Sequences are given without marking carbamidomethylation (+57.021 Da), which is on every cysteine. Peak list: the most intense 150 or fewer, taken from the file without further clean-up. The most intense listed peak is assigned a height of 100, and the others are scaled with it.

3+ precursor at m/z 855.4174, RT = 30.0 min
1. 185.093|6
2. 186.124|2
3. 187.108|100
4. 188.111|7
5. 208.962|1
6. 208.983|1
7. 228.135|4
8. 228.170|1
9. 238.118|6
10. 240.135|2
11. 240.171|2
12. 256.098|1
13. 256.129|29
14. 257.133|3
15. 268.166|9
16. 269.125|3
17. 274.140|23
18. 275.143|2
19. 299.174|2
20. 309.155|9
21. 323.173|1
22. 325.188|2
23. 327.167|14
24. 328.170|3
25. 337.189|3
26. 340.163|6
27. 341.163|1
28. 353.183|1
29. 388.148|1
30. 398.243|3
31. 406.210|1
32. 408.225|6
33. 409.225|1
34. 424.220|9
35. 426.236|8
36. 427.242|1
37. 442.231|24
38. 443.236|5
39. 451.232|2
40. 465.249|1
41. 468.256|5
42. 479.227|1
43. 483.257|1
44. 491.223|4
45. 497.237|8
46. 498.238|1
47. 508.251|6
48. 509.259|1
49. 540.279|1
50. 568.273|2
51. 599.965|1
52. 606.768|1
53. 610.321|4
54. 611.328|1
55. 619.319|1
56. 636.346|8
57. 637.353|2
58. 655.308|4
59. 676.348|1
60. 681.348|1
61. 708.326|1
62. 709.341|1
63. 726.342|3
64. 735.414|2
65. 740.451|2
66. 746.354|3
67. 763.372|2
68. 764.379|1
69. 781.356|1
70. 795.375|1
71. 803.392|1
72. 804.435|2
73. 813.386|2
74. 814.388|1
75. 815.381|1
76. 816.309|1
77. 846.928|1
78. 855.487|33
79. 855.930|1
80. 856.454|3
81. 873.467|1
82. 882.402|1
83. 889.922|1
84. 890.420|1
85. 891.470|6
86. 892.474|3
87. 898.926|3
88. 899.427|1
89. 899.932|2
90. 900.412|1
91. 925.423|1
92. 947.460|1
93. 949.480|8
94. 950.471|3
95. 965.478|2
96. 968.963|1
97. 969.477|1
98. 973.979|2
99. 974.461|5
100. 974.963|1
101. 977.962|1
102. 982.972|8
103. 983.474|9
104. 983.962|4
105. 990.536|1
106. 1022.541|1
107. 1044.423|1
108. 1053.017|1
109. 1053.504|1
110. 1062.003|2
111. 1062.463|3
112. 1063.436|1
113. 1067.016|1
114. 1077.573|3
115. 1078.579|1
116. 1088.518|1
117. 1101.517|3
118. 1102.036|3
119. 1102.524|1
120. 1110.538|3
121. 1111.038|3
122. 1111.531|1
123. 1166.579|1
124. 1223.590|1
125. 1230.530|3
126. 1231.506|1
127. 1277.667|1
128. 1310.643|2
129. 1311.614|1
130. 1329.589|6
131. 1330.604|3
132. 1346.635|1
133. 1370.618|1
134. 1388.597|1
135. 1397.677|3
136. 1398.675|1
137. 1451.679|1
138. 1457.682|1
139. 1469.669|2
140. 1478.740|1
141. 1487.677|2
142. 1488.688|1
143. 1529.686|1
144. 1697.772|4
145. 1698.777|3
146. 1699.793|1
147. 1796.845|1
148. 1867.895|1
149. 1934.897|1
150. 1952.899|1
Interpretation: SSPAVGGDASSGGTGAEVKPGNAPAPASPA 0.90
Modified residues: none | Chemical formula: C106H170N32O42 | Calculated mass: 2563.2150 Da | Bonds covered: 11 of 29 | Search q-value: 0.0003 | Protein: ATP-dependent zinc metalloprotease FtsH (ftsH, A0A1B4PQX5) | Residues: 602-631 | Measured neutral mass: 2563.230 Da | Residues whose order the peaks leave open: S1-V5, G6-D8, A9-E17, P20-N22, P24-A25, P29-A30
Fragment ions:
- SP internal, 185.093
- y2, 187.108
- y2 isotope, 188.111
- AVG internal, 228.135
- VK internal, 228.170
- APA internal, 240.135
- y3-H2O, 256.129
- y3-H2O isotope, 257.133
- PAV internal, 268.166
- PGN internal, 269.125
- y3, 274.140
- y3 isotope, 275.143
- PAVG internal, 325.188
- y4-H2O, 327.167
- y4-H2O isotope, 328.170
- APAP internal, 337.189
- PGNA internal, 340.163
- PGNA internal isotope, 341.163
- PASP internal, 353.183
- b5-H2O, 424.220
- b5, 442.231
- b5 isotope, 443.236
- PAVGGD internal, 497.237
- PAVGGD internal isotope, 498.238
- PGNAPA internal, 508.251
- PGNAPA internal isotope, 509.259
- y7, 610.321
- y7 isotope, 611.328
- y8, 681.348
- y22^2, 947.460
- y11, 949.480
- b23-H2O^2, 968.963
- b23^2, 977.962
- b25-H2O^2, 1053.017
- b25-NH3^2, 1053.504
- b25^2, 1062.003
- y12, 1077.573
- y12 isotope, 1078.579
- b26-H2O^2, 1101.517
- b26-NH3^2, 1102.036
- b26^2, 1110.538
- b26^2 isotope, 1111.038
- b26^2 2nd isotope, 1111.531
- b17, 1388.597
- b18-H2O, 1469.669
- b18, 1487.677
- b18 isotope, 1488.688

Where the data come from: Organism: Burkholderia sp. H5.7(2011). Cell pellets lysed in SDS buffer with freeze-thaw and bead beating; SDS-PAGE lanes cut into four sections, in-gel trypsin digestion; nanoLC C18 60 min gradient, Q Exactive HF data-dependent MS/MS; three technical replicates. Experimental condition: strain: SRS-46; genome: SAMN08567954; material: cells; treatment: untreated (no uranium); dose: 0 µM uranium; time: 1 day; medium: 4 M medium with 0.04% yeast extract. Digestion was done with trypsin.